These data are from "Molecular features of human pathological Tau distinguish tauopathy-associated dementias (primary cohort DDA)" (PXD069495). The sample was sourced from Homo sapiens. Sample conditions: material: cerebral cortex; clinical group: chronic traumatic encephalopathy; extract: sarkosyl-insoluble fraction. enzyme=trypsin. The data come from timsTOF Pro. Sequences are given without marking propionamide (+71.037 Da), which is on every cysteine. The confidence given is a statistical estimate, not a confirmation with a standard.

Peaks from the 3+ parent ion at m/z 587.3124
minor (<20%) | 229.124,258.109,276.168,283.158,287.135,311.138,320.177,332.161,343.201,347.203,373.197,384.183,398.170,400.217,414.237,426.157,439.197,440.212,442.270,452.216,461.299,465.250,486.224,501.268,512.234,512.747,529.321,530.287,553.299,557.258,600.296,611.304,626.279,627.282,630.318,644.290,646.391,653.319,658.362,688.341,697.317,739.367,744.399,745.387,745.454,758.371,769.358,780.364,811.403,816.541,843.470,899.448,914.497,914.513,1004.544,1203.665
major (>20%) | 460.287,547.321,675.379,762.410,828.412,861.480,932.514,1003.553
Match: DIEQASLAAVSQSLATR
Est. probability: 0.99
Lower-ranked matches: none in contention
Modifications: none | Calculated mass: 1758.9112 Da | Share of listed intensity explained: 74% | Bond coverage: 12 of 16 | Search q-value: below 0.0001 | Neutral mass: 1758.915 Da
Assignments: y2 276.168; y3 347.203; y4 460.287; y5 547.321; y6 675.379; y7 762.410; y8 861.480; y9 932.514; y10 1003.553; y12 1203.665; b4 486.224; b5 557.258; b6 644.290; b8 828.412; b9 899.448; y7-H2O 744.399; y7-NH3 745.387; y7-NH3^2+ 373.197; y8-H2O 843.470; y9-H2O 914.513; b6-H2O 626.279; b7-H2O 739.367; int EQ 258.109; int QAS 287.135; int ASLA 343.201; int QASL 400.217